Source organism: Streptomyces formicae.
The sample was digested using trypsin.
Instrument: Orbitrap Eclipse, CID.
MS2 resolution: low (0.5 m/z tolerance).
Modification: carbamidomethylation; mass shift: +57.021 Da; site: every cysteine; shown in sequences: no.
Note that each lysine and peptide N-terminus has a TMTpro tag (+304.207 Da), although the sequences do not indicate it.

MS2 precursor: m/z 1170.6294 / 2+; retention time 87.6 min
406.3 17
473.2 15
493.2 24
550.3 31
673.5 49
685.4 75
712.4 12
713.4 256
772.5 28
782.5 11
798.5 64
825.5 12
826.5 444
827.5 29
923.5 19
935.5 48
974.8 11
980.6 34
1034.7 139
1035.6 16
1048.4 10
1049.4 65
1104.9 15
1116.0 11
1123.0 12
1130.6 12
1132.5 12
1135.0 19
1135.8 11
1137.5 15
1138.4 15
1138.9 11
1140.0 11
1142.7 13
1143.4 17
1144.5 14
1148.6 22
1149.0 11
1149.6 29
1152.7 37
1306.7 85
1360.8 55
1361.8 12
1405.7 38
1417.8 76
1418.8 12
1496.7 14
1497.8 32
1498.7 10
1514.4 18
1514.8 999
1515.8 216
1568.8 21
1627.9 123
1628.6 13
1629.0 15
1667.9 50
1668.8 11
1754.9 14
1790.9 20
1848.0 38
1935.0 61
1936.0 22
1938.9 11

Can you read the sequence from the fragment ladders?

Precursor m/z = 1170.6294, charge = 2+, neutral mass = 2339.244 Da.

y ions: C-terminus first, starting mass water plus a proton (19.018):
y? 673.5: +654.5 = an open gap
y? 772.5: +99.0 = V
y? 935.5: +163.0 = Y
y? 1034.7: +99.2 = V
y? 1149.6: +114.9 = D
y? 1360.8: +211.2 = possibly N + P (order not shown)
y? 1417.8: +57.0 = G
y? 1514.8: +97.0 = P
y? 1627.9: +113.1 = L/I
y? 1790.9: +163.0 = Y
y? 1848.0: +57.1 = G
y? 1935.0: +87.0 = S
MH+ exceeds the last y ion by 405.3, corresponding to T with the terminal +304.21

b series | from N-terminus | start H+ (1.007):
b1 406.3: +405.3 = T with the terminal +304.21
b2 493.2: +86.9 = S
b3 550.3: +57.1 = G
b4 713.4: +163.1 = Y
b5 826.5: +113.1 = L/I
b7 980.6: +154.1 = possibly G + P (order not shown)
b? 1306.7: +326.1 = perhaps Y + Y
b? 1405.7: +99.0 = V
b? 1568.8: +163.1 = Y
b? 1667.9: +99.1 = V
b? 1754.9: +87.0 = S
Subtracting water and the last b ion from MH+: 567.3 = an open gap

So far the sequence reads TSGYLPG[211.2 Da]DVYVS[567.3 Da], with masses in place of the unread parts. Any L could be I.

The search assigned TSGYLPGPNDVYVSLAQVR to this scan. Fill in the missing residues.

PN weighs 211.096, for the gap of 211.2.
LAQVR weighs 567.349, for the gap of 567.3.
Peptide mass: 2339.245 Da (calculated).

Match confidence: 0.99
Marked peaks:
ion	m/z
b1	406.3
b2	493.2
b3	550.3
y6	673.5
a4	685.4
b4	713.4
y7	772.5
a5	798.5
b5	826.5
b5+i	827.5
y8	935.5
b7	980.6
y9	1034.7
y9+i	1035.6
y10	1149.6
b10	1306.7
y12	1360.8
y12+i	1361.8
b11	1405.7
y13	1417.8
y13+i	1418.8
y14-NH3	1497.8
y14-NH3+i	1498.7
y14	1514.8
y14+i	1515.8
b12	1568.8
y15	1627.9
b13	1667.9
b13+i	1668.8
b14	1754.9
y16	1790.9
y17	1848.0
y18	1935.0
y18+i	1936.0